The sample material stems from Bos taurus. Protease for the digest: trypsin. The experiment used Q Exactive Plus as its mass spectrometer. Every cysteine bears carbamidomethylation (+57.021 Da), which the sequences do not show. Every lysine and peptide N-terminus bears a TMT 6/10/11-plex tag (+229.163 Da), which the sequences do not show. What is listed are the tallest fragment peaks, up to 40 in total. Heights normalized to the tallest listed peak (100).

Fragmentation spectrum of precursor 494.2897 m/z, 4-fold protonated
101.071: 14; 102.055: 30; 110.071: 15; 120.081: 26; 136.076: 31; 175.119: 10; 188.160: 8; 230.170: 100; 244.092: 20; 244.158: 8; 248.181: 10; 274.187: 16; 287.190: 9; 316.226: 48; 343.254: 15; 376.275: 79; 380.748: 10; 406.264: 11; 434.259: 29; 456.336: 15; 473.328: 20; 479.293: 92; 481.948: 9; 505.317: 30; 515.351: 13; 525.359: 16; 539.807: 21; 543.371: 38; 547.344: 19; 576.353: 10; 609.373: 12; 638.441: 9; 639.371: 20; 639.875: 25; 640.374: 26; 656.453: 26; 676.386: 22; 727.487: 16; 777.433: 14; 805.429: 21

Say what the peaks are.
y1 +K	376.275
y2 +E	505.317
y3 +A	576.353
y6 +GGS	777.433
b1 +I	343.254
b2 +L	456.336
b3 +S	543.371
b4 +L	656.453
b5 +A	727.487
y2-18^2+	244.158
b3-18	525.359
b4-18	638.441
Imm-Q	101.071
Imm-E	102.055
tag ion	230.170

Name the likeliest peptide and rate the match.
* ILSLAQDQVGGSAEK [firm]

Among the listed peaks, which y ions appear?
y1, y2, y3 and y6.

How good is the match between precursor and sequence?
The computed m/z is 494.2873; the error is therefore +5.0 ppm.

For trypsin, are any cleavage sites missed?
No missed cleavages.